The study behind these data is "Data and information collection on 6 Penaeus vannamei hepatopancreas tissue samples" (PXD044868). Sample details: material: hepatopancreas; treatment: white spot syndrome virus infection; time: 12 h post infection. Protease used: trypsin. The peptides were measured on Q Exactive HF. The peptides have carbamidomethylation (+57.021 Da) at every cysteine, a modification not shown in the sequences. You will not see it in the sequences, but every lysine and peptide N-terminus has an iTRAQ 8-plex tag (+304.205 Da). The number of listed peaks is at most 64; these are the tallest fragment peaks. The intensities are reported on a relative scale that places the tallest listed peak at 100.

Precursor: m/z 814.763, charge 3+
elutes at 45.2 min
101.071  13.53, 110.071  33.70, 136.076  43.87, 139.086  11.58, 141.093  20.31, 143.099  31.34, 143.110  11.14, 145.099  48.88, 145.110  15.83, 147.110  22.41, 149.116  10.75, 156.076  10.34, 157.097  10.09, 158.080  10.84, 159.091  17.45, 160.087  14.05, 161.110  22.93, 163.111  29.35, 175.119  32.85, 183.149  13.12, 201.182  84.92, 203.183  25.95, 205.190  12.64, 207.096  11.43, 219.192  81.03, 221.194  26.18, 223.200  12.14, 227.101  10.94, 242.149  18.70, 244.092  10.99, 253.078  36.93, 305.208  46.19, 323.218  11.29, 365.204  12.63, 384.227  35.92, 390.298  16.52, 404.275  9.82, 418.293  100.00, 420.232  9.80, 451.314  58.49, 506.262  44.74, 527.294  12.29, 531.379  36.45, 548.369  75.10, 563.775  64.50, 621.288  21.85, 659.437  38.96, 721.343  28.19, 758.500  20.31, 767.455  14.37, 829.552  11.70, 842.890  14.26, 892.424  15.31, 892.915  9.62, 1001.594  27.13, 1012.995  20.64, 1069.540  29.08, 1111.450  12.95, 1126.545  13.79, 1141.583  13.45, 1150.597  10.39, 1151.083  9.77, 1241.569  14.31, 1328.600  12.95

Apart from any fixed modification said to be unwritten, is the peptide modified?
Yes, it is modified: deamidation on N10.

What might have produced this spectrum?
ILQVAGDLSN(deam)DEDCKR, 0.99

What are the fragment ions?
175.119: y1
767.455: y3
384.227: y3 2+
506.262: y5 2+
1126.545: y6
563.775: y6 2+
1241.569: y7
621.288: y7 2+
1328.600: y8
721.343: y9 2+
842.890: y12 2+
892.424: y13 2+
1012.995: y15 2+
418.293: b1
531.379: b2
659.437: b3
758.500: b4
829.552: b5
1001.594: b7
390.298: a1
244.092: int. AGD
101.071: imm(Q)

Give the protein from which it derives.
Putative tropinone reductase 2-like (C7M84_014137, A0A423SU62), residues 90 to 105.

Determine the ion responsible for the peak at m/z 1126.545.
The identity of the m/z 1126.545 peak is y6: the last 6 residues (DEDCKR), charge 1+.